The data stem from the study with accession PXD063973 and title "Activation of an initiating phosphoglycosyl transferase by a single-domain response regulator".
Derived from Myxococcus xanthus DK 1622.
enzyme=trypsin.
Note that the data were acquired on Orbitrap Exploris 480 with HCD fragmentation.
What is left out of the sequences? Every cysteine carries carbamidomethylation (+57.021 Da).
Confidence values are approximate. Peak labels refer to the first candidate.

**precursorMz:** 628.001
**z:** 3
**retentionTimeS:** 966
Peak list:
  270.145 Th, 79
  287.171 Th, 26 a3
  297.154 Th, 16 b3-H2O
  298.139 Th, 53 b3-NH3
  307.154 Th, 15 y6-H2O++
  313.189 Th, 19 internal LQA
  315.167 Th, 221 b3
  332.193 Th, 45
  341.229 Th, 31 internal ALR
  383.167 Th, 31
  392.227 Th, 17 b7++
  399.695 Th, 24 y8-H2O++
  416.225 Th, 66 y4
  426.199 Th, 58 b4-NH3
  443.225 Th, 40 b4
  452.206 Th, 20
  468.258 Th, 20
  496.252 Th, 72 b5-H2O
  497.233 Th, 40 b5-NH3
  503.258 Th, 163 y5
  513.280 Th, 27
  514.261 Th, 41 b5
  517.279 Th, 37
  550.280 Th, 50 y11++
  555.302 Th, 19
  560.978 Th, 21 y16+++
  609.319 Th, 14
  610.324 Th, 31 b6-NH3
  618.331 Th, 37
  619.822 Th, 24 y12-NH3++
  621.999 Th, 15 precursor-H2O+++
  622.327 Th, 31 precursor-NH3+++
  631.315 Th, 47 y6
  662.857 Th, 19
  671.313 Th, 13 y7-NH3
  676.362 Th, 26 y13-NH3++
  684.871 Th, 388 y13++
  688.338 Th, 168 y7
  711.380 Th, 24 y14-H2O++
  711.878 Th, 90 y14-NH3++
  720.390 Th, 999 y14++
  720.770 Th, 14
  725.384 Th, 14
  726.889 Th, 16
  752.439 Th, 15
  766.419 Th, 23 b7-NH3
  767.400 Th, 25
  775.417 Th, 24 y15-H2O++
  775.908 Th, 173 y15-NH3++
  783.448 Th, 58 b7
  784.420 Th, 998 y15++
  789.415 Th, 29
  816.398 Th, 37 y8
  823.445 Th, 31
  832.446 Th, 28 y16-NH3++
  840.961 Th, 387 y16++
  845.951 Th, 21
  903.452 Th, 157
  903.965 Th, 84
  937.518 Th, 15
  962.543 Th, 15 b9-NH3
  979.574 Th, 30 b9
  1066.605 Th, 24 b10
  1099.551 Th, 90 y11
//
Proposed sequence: SNLQALRPVSQGQSGSRP
Match confidence: almost certain
Alternative assignments: none
Formula: C77H132N28O27
Explained intensity: 86%
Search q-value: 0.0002
Species: Myxococcus xanthus
Observed mass: 1880.981 Da
Order not fixed by the main ion series: S1-N2, L6-R7, P8-V9, G15-P18